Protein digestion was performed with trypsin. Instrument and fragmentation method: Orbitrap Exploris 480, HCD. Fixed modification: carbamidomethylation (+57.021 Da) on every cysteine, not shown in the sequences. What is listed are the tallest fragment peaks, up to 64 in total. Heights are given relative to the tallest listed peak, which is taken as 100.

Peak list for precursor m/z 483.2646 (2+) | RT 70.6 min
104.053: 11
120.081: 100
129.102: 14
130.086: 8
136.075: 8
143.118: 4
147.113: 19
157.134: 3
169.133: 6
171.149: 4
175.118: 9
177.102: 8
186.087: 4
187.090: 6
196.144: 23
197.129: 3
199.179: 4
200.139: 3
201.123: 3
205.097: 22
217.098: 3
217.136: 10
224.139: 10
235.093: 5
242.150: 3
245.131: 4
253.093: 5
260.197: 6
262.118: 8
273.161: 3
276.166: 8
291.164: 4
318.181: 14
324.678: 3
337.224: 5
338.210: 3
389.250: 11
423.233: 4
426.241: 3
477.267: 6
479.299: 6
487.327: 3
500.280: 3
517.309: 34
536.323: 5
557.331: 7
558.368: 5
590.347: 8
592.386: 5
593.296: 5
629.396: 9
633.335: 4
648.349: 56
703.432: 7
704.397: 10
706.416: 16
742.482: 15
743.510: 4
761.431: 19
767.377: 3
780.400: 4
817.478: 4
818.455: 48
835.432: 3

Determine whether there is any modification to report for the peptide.
Modifications to report: none.

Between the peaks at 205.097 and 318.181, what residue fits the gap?
Between the peaks lies a gap of 113.084, matching leucine or isoleucine (L/I), for which the residue mass is 113.084.

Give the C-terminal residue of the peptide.
The residue is arginine (R).

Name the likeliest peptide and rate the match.
FGLMQITR (almost certain, 99%)

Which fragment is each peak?
* 104.053 = imm M
* 120.081 = imm F
* 175.118 = y1
* 177.102 = a2
* 205.097 = b2
* 217.136 = int LM-CO
* 242.150 = int QI
* 245.131 = int LM
* 276.166 = y2
* 318.181 = b3
* 324.678 = y5++
* 389.250 = y3
* 500.280 = y4-NH3
* 517.309 = y4
* 648.349 = y5
* 761.431 = y6
* 818.455 = y7

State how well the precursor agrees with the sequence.
Since the calculated m/z is 483.2655, the error works out to -1.8 ppm.

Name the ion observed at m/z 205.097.
m/z 205.097 is labelled b2, which refers to the first 2 residues (FG), charge 1+.

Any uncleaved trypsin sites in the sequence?
There are none.